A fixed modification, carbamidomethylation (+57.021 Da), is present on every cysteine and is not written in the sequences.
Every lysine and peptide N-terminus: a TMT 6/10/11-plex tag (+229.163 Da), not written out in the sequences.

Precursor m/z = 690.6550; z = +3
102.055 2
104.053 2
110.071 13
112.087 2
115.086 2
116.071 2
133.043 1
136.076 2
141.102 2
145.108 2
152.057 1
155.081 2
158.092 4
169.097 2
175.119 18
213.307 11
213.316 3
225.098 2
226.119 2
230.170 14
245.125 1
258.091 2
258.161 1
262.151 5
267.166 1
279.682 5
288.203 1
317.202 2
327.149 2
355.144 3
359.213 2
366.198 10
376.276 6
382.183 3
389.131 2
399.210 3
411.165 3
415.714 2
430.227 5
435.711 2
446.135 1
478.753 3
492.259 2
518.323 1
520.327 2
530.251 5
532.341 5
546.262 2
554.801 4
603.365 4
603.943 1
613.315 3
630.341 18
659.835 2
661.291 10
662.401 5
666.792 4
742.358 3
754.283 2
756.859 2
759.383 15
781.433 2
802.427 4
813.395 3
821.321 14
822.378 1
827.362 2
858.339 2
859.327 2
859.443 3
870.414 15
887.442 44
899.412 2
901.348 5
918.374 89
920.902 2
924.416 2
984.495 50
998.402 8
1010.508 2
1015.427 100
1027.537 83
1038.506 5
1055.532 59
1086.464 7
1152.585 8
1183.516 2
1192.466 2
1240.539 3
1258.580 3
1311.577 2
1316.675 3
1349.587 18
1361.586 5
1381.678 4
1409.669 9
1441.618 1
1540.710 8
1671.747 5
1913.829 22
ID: ERDEAGPAPPCMMHSR
Estimated confidence: almost certain, 99%
PTMs: only the fixed ones | Backbone bonds with an ion: 15 of 15 | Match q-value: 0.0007 | From protein: Tubulointerstitial nephritis antigen-like (TINAGL1, Q9GZM7) | Location: 299-314 | Protein's organism: Homo sapiens | Precursor neutral mass: 2068.943 Da | Stretches of unproven order: none
Identified fragments:
102.06: immonium E
104.05: immonium M
110.07: immonium H
112.09: immonium R-NH3
133.04: immonium C(cam)
141.10: int PA-CO
155.08: int GP
158.09: y1-NH3
169.10: int PA
175.12: y1
225.10: int HS
226.12: int AGP
230.17: intact tag
245.13: y2-NH3
258.09: int PC
258.16: b2++
262.15: y2
355.14: int PPC
359.21: b1
382.18: y3-NH3
389.13: int PCM
399.21: y3
411.17: y6++
415.71: b5++
435.71: b6-NH3++
530.25: y4
613.32: b3-NH3
630.34: b3
661.29: y5
742.36: b4-NH3
754.28: int PPCMMH
759.38: b4
813.40: b5-NH3
821.32: y6
859.44: a6
870.41: b6-NH3
887.44: b6
901.35: y7-NH3
918.37: y7
984.50: b7
998.40: y8-NH3
1015.43: y8
1027.54: a8
1038.51: b8-NH3
1055.53: b8
1086.46: y9
1152.59: b9
1183.52: y10
1240.54: y11
1311.58: y12
1381.68: a11
1409.67: b11
1540.71: b12
1671.75: b13

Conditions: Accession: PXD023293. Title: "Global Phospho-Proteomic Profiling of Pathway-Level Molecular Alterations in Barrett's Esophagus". Taxon: Homo sapiens. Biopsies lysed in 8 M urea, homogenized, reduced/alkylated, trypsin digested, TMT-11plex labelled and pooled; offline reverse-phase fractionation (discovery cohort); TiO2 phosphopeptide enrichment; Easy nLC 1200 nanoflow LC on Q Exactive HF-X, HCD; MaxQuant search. Experimental condition: material: esophageal biopsy; multiplexed: Barrett's esophagus, paired adjacent normal and non-Barrett's control biopsies. The protease here was trypsin. Instrument used: Q Exactive HF-X. Processing: isotope clusters collapsed and converted to charge 1; other peaks left as measured.